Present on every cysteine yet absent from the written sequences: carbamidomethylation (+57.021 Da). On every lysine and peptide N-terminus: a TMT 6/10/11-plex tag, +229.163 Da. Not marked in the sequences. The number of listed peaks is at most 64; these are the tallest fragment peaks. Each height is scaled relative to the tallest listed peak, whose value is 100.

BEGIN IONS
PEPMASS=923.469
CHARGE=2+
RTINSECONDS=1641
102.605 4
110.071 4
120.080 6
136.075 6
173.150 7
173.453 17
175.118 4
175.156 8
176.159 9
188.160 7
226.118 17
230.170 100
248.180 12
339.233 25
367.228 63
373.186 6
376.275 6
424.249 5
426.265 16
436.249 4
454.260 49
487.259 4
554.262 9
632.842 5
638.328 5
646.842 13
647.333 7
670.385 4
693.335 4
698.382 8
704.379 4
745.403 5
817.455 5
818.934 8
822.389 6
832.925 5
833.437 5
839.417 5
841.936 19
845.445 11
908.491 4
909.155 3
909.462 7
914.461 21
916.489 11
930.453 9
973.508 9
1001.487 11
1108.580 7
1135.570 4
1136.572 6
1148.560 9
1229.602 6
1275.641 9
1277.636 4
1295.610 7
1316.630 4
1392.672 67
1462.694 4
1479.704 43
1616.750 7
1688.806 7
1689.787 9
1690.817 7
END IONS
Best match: HSPFFAGYRPQFY
Conf.: very strong
Molecular formula: C88[13C]4H121N20[15N]O20
Share of listed intensity explained: 74%
Precursor neutral mass: 1844.923 Da
Stretches of unproven order: P10-F12
Annotation: 230.170: tag ion, 1392.672: y11, 367.228: b1, 454.260: b2, 1479.704: y12, 339.233: a1, 914.461: p-H2O++, 226.118: int. PQ, 426.265: a2, 646.842: b9++, 916.489: b6, 1001.487: y8, 845.445: b5, 554.262: y4, 930.453: y7, 1275.641: b9-NH3, 1148.560: y9, 973.508: b7, 698.382: b4, 1108.580: a8, 1295.610: y10, 1136.572: b8, 373.186: int. PQF, 136.075: Imm-Y, 120.080: Imm-F, 817.455: a5, 832.925: b12++, 638.328: b9-NH3++, 110.071: Imm-H, 487.259: b7++, 1462.694: y12-NH3, 670.385: a4, 436.249: b2-H2O, 693.335: y5-NH3

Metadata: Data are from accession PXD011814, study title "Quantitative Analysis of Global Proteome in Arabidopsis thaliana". Material from Arabidopsis thaliana was analysed. Sample details: material: seedling. Proteins were digested with trypsin. Precursors were fragmented using HCD; instrument: Q Exactive.